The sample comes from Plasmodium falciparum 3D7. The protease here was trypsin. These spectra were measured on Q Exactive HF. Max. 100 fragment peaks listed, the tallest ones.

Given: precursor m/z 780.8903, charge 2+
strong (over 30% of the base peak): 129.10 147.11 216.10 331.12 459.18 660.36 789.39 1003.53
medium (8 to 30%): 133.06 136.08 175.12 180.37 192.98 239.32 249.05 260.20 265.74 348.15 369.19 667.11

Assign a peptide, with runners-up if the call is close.
TNDQVTIEAAEEIK
Confidence: near certain

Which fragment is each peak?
{"147.11": "y1+", "260.20": "y2+", "660.36": "y6+", "789.39": "y7+", "1003.53": "y9+", "216.10": "b2+", "331.12": "b3+", "459.18": "b4+", "129.10": "y1-H2O+"}

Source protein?
Isocitrate dehydrogenase [NADP] (PF3D7_1345700, Q8I6T2), residues 81 to 94.

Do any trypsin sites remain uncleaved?
None were missed.

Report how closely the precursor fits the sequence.
Since the calculated m/z is 780.8912, the error works out to -1.2 ppm.